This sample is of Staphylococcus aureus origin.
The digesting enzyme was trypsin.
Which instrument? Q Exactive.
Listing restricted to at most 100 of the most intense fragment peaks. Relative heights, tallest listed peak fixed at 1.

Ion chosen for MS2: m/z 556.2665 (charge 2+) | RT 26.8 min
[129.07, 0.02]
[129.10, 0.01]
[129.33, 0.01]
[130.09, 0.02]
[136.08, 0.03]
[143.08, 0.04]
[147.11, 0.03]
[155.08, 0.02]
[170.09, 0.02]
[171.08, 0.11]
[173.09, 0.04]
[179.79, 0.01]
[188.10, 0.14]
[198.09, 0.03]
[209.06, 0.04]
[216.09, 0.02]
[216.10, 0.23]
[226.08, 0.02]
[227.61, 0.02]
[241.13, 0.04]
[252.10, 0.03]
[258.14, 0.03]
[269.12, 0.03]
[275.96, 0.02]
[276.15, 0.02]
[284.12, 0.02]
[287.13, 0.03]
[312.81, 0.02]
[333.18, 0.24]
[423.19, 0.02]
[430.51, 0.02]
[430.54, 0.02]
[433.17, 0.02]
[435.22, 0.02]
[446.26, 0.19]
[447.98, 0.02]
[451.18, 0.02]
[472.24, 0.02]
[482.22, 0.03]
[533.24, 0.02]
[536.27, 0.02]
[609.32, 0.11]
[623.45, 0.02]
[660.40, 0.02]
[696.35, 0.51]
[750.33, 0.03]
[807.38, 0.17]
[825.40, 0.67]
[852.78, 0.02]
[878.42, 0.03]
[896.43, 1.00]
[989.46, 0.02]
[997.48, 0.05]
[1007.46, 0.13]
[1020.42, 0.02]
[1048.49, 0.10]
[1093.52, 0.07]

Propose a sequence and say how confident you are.
* NTAESYLGEK	near certain, 99%

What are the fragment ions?
147.11  y1+
276.15  y2+
333.18  y3+
446.26  y4+
609.32  y5+
696.35  y6+
825.40  y7+
896.43  y8+
997.48  y9+
216.10  b2+
287.13  b3+
129.10  y1-H2O+
130.09  y1-NH3+
258.14  y2-H2O+
807.38  y7-H2O+
878.42  y8-H2O+
198.09  b2-H2O+
269.12  b3-H2O+
188.10  a2+
155.08  internal-TA-H2O
173.09  internal-TA
451.18  internal-AESY
136.08  imm(Y)

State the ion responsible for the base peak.
The ion y8+ gives the peak at m/z 896.43; it corresponds to the last 8 residues (AESYLGEK), charge 1+.

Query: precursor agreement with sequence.
Error -0.8 ppm vs. calculated m/z 556.2669.

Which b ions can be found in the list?
b2 and b3.